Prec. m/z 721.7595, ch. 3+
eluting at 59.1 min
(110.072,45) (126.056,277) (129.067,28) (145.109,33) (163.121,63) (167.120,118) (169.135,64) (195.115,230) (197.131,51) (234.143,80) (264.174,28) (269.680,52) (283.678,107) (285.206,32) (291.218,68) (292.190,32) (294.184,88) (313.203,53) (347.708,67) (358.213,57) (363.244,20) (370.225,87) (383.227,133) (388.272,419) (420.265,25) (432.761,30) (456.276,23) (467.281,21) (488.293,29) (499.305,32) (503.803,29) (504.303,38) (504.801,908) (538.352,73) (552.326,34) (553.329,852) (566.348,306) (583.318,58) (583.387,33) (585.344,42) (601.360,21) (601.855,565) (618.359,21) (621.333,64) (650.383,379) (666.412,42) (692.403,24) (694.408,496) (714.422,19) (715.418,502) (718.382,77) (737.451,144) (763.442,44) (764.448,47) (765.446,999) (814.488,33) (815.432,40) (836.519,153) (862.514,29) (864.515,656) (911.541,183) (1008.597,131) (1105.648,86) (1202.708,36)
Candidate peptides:
* (+144.10)-PAGPVQAVPPPPPVPTEPK(+144.10): fairly confident
Modified residues: an iTRAQ 4-plex tag on the N-terminus and an iTRAQ 4-plex tag on K19
Formula: C96[13C]6H163N23[15N]2O26
Bonds covered: 16 of 18
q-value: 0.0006
Protein: Splicing factor 3A subunit 1 (SF3A1, Q15459)
Position in protein: 2-20
Protein's organism: Homo sapiens
Precursor neutral mass: 2162.257 Da
Peaks accounted for:
m/z 291.218: y1 +K(+144.10)
m/z 388.272: y2 +P
m/z 618.359: y4 +TE
m/z 715.418: y5 +P
m/z 358.213: y5^2
m/z 814.488: y6 +V
m/z 911.541: y7 +P
m/z 456.276: y7^2
m/z 1008.597: y8 +P
m/z 504.801: y8^2
m/z 1105.648: y9 +P
m/z 553.329: y9^2
m/z 1202.708: y10 +P
m/z 601.855: y10^2
m/z 650.383: y11^2 +P
m/z 313.203: b2 +(+144.10)-PA
m/z 370.225: b3 +G
m/z 467.281: b4 +P
m/z 566.348: b5 +V
m/z 694.408: b6 +Q
m/z 765.446: b7 +A
m/z 864.515: b8 +V
m/z 499.305: y3-H2O
m/z 285.206: a2
m/z 538.352: a5
m/z 666.412: a6
m/z 737.451: a7
m/z 836.519: a8
m/z 129.067: int. AG
m/z 167.120: int. PP-CO
m/z 169.135: int. PV-CO
m/z 195.115: int. PP
m/z 197.131: int. PV
m/z 294.184: int. VPP
m/z 488.293: int. PPPPV
m/z 585.344: int. PPPPPV
m/z 621.333: int. PPVPTE
m/z 145.109: whole tag

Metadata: The material is from Homo sapiens. The sample: strain: HCT116; material: cells; health: colorectal cancer; itraq mix: metastatic clone (116, 117) vs non-metastatic parent clone (114, 115). Enzyme used for proteolysis: trypsin. The instrument in this experiment was LTQ Orbitrap Velos.